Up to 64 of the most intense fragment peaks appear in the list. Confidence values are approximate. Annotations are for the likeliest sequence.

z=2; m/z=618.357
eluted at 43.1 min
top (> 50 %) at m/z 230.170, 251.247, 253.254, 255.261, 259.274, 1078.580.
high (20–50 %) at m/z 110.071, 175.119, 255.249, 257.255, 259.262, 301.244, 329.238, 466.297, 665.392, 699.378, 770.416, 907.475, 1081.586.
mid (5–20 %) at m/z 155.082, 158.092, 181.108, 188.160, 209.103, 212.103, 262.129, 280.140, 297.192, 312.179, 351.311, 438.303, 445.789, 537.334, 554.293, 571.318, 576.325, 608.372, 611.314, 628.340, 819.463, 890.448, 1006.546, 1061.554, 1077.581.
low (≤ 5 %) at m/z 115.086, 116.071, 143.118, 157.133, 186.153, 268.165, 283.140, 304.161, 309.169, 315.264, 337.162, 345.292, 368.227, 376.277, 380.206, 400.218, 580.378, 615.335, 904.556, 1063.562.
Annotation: 230.17 [intact tag] | 907.48 [y9] | 770.42 [y8] | 329.24 [b1] | 301.24 [a1] | 175.12 [y1] | 110.07 [imm H] | 466.30 [b2] | 699.38 [y7] | 665.39 [b5] | 628.34 [y6] | 537.33 [b3] | 608.37 [b4] | 611.31 [y6-NH3] | 554.29 [y5-NH3] | 571.32 [y5] | 212.10 [int. GPG] | 890.45 [y9-NH3] | 438.30 [a2] | 158.09 [y1-NH3] | 280.14 [int. HAA] | 819.46 [b7] | 268.17 [int. PGL] | 337.16 [int. HAAG] | 283.14 [int. AGPG] | 304.16 [y2] | 580.38 [a4] | 400.22 [y3-NH3]
Peptide: [TMT6plex]-VHAAGPGLER
Confidence in the match: 99%
Modified residues: a TMT 6/10/11-plex tag on the N-terminus
Molecular formula: C51[13C]4H91N16[15N]O15
Explained intensity: 46%
Backbone bonds with an ion: 8 of 9
Protein's organism: Mytilus galloprovincialis
Neutral mass: 1234.699 Da
Residues the ladder does not order: P6-G7

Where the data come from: Sample origin: Mytilus galloprovincialis. Recorded for this sample: run type: fraction series; material: hemocytes; tmt mix: 5 control and 5 Vibrio splendidus infected pools; fraction: high pH fraction 4. Protease: trypsin. The mass spectrometer was LTQ Orbitrap Elite.